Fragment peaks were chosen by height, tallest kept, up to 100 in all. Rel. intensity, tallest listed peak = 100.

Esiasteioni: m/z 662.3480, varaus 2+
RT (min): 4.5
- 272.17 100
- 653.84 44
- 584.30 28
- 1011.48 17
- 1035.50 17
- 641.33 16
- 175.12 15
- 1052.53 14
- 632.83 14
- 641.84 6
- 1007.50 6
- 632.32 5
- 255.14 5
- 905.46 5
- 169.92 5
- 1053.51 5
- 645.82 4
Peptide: RRHEIGSSEPR
Confidence: 0.90
Other possibilities: n/a
PTMs: none
Formula: C53H90N22O18
Theoretical neutral mass: 1322.6803 Da
Error: +0.8 ppm
Explained intensity: 80%
Bond coverage: 4 of 10
Neutral mass: 1322.681 Da
Residues whose order the peaks leave open: H3-E9
Peaks accounted for:
ion	m/z
y1	175.12
y2-NH3	255.14
y2	272.17
y10++	584.30
p-NH3++	653.84
b8-H2O	905.46
y9	1011.48
b9-NH3	1035.50
b9	1052.53

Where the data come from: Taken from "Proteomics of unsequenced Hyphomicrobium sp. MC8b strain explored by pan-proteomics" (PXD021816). In terms of species, the sample is from Hyphomicrobium sp. MC8b. Sample details: strain: MC8b; material: cells; medium: mineral minimal medium; time: exponential phase; genome: PRJEB40967. enzyme=trypsin. Instrument = Q Exactive HF.